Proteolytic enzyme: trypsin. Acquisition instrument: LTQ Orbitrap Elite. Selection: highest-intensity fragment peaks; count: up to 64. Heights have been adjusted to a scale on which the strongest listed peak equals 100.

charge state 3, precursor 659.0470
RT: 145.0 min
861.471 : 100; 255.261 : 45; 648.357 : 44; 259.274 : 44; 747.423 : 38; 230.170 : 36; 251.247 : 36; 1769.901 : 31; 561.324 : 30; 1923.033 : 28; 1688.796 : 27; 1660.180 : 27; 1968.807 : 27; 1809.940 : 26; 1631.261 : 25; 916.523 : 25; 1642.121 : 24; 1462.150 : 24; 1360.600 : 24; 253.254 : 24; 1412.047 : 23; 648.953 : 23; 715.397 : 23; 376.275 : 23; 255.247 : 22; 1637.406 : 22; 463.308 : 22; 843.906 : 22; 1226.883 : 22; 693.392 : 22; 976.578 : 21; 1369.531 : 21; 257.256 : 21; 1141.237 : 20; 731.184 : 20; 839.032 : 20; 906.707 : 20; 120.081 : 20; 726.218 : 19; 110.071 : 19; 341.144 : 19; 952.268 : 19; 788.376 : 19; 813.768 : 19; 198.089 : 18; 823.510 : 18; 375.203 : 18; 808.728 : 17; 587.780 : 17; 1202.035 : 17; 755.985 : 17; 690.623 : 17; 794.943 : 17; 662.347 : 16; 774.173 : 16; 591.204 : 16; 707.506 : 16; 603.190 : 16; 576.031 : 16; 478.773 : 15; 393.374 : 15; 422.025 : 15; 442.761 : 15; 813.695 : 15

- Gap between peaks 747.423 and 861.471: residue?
  The residue mass of asparagine (N) is 114.043, which matches the gap of 114.048.

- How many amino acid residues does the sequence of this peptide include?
  Residue count: 15.

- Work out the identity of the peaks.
  861.471 = b6 | 648.357 = b4 | 747.423 = b5 | 230.170 = intact tag | 561.324 = b3 | 916.523 = y7 | 376.275 = y1 | 463.308 = y2 | 120.081 = immonium F

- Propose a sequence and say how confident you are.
  [TMT6plex]-SPFSVNVVPGADLSK[TMT6plex] [99%]

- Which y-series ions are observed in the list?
  y1, y2 and y7.

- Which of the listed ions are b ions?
  b3, b4, b5 and b6.

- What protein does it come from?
  Calponin-homology (CH) domain-containing protein (MGAL_10B092334B, A0A8B6CEG0), residues 1183 to 1197.